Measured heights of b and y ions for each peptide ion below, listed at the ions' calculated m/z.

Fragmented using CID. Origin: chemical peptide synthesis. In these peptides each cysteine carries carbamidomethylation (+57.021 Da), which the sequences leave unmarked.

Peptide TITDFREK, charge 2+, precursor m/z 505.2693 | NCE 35
147.113 5 y1+
215.139 192 b2+
276.155 11 y2+
290.166 48 y4++
316.187 34 b3+
347.680 8 y5++
367.695 2 b6++
398.203 608 y6++
431.214 57 b4+
432.217 50 b7++
432.257 50 y3+
454.745 89 y7++
578.282 4 b5+
579.325 329 y4+
694.352 162 y5+
734.383 23 b6+
795.400 999 y6+
863.426 60 b7+
908.484 4 y7+

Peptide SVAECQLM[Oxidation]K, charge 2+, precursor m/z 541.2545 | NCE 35
187.108 166 b2+
258.145 105 b3+
268.149 6 y4++
294.148 99 y2+
348.164 26 y5++
387.187 96 b4+
407.232 73 y3+
412.686 12 y6++
448.204 999 y7++
497.738 44 y8++
535.291 62 y4+
547.218 4 b5+
675.277 31 b6+
695.321 292 y5+
788.361 56 b7+
824.364 240 y6+
895.401 682 y7+
935.396 167 b8+

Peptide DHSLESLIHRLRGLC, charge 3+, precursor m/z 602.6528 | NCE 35
179.048 7 y1+
227.108 2 b4++
253.093 130 b2+
253.131 130 y4++
292.133 28 y2+
335.146 2 b6++
340.125 18 b3+
349.154 2 y3+
387.724 5 y6++
453.209 7 b4+
456.253 13 y7++
505.255 16 y4+
512.795 17 y8++
516.759 6 b9++
569.337 24 y9++
582.252 28 b5+
594.810 2 b10++
612.853 59 y10++
618.339 8 y5+
651.352 8 b11++
669.284 9 b6+
677.375 149 y11++
729.402 4 b12++
733.917 462 y12++
774.440 6 y6+
777.433 999 y13++
782.368 19 b7+
814.455 22 b14++
845.962 3 y14++
895.452 3 b8+
911.499 2 y7+
1024.583 1 y8+
1032.511 1 b9+
1137.667 1 y9+
1188.612 1 b10+

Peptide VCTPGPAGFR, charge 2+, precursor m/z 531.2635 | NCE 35
175.119 35 y1+
260.106 304 b2+
274.153 23 y5++
322.187 13 y2+
351.190 27 y7++
361.154 409 b3+
379.209 33 y3+
401.714 145 y8++
450.246 13 y4+
458.207 41 b4+
481.729 243 y9++
547.299 61 y5+
604.320 45 y6+
612.281 7 b6+
683.318 34 b7+
701.373 999 y7+
740.340 19 b8+
802.421 700 y8+
887.408 23 b9+
962.451 8 y9+